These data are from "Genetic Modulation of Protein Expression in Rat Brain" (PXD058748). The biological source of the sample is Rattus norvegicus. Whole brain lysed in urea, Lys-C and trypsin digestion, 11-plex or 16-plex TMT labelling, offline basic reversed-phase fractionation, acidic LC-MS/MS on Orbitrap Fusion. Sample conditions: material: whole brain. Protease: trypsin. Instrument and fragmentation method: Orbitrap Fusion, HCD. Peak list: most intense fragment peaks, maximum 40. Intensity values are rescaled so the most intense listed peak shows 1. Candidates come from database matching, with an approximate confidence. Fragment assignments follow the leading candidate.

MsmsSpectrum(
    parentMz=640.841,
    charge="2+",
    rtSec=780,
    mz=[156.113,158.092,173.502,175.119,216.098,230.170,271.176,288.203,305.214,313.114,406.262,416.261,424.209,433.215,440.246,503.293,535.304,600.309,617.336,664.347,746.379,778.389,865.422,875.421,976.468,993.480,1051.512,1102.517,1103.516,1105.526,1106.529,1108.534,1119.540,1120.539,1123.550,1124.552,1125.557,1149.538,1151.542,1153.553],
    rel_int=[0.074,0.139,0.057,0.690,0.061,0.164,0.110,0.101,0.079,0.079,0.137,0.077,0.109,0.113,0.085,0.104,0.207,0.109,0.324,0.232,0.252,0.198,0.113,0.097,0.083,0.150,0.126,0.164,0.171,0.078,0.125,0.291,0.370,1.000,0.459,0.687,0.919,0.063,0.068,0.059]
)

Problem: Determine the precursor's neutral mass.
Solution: With 1.00728 as the proton mass, (m/z − 1.00728) × 2 = 1279.667 Da.

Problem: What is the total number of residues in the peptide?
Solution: The peptide is 8 residues long.

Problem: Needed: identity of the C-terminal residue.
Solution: The residue is arginine (R).

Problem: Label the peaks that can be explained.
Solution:
y1-NH3 158.092
y1 175.119
y2-NH3 271.176
y2 288.203
whole tag 305.214
b1 406.262
y3 416.261
y4 503.293
b2 535.304
y5-NH3 600.309
y5 617.336
b3 664.347
y6 746.379
b4 778.389
b5 865.422
y7 875.421
b6 993.480

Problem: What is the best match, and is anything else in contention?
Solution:
1. (+304.21)-TEENSQLR - near certain, 99%